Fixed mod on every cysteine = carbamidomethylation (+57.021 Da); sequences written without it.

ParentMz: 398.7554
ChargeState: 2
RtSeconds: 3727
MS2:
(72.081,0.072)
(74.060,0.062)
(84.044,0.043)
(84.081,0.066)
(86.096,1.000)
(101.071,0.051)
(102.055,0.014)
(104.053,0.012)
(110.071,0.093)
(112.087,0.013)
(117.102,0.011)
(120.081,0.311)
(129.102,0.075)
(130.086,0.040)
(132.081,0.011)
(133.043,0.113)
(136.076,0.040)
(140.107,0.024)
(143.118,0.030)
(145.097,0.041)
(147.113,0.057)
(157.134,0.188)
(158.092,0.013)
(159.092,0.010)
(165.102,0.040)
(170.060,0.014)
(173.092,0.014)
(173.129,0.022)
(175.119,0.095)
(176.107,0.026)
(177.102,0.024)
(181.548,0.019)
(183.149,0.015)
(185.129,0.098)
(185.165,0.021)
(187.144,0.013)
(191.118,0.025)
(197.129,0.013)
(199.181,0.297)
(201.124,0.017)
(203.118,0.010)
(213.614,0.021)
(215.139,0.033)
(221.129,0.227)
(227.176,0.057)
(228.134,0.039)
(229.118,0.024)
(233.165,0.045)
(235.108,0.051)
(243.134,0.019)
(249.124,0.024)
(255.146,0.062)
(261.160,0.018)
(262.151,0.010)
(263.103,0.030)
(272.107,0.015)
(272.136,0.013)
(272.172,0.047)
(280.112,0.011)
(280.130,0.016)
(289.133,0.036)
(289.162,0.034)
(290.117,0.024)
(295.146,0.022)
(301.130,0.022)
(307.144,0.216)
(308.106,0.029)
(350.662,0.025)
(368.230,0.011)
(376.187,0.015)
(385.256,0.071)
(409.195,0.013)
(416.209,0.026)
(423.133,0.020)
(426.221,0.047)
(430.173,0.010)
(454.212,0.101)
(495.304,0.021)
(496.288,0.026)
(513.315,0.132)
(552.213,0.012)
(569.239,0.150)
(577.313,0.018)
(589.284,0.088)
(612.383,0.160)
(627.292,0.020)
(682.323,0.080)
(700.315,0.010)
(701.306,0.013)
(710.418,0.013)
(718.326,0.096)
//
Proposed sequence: ALVQLPR, 99%
Molecular formula: C36H65N11O9; Calculated monoisotopic mass: 795.4967 Da; Precursor mass error: -0.5 ppm; Bonds covered: 5 of 6; Order taken from the database: A1-L2
Marked peaks:
m/z 72.081: imm. V
m/z 84.044: imm. Q-NH3
m/z 86.096: imm. L/I
m/z 101.071: imm. Q
m/z 112.087: imm. R-NH3
m/z 157.134: a2
m/z 158.092: y1-NH3
m/z 175.119: y1
m/z 185.129: b2
m/z 255.146: y2-NH3
m/z 272.172: y2
m/z 368.230: y3-NH3
m/z 385.256: y3
m/z 495.304: y4-H2O
m/z 496.288: y4-NH3
m/z 513.315: y4
m/z 612.383: y5

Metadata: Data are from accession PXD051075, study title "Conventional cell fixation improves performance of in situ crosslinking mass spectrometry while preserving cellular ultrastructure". Species in the dataset: Escherichia coli and Homo sapiens. The study tests whether pre-fixing cells with 4% formaldehyde, optionally followed by Triton X-100 permeabilization, preserves cell structure and improves in situ protein labeling and crosslinking for crosslinking mass spectrometry. These runs are monovalent NHS-ester labeling experiments in A549 lung carcinoma cells, comparing live cells with formaldehyde-fixed and fixed plus permeabilized cells, to measure the percent of the proteome labeled. Conditions of this sample: strain: A549; material: cells; treatment: 4% formaldehyde fixation; dose: 1 mM labeling reagent; time: 30 min labeling; medium: Ham's F-12K with 10% FBS. The enzyme used for digestion was trypsin. MS2 spectra: HCD, acquired on Orbitrap Eclipse.